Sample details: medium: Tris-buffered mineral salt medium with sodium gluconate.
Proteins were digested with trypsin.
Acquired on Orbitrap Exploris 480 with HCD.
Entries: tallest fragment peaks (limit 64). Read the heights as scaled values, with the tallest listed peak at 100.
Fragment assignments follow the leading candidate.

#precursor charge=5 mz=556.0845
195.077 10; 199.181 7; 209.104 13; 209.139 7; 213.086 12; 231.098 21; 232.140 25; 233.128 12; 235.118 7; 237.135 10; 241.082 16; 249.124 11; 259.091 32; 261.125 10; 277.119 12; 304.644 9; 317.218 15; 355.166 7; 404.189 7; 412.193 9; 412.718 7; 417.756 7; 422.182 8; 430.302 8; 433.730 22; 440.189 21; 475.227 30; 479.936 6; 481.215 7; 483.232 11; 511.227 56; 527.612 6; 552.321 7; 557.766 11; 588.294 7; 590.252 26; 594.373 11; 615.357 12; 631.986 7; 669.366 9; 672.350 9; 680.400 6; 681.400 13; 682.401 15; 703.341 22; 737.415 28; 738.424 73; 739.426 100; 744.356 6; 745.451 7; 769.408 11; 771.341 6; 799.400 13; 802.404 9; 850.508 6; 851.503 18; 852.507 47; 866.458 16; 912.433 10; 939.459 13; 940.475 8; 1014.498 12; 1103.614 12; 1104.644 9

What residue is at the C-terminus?
Arginine, R.

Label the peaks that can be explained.
y2 +GR (232.140), y4 +GD (404.189), y5 +A (475.227), y6 +N[Deamidated] (590.252), y7 +I (703.341), y8 +V (802.404), y9 +H (939.459), y11 2+ +HV (588.294), y13 2+ +AP (672.350), y19 3+ (669.366), b2 +HA (209.104), b5 +SSG (440.189), b6 +A (511.227), b7 2+ +P (304.644), b8 +Y (771.341), b5-H2O (422.182), a5 (412.193), a6 (483.232)

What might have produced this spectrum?
HASSGAPYLIAEHVAPHVHVIN[Deamidated]AGDGR - high, 99%

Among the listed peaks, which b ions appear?
b2, b5, b6, b7 and b8.

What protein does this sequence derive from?
Aspartate carbamoyltransferase catalytic subunit (pyrB, Q1LJR3), residues 122 to 148.

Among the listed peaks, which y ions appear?
y2, y4, y5, y6, y7, y8, y9, y11, y13 and y19.

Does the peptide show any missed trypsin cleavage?
There are none.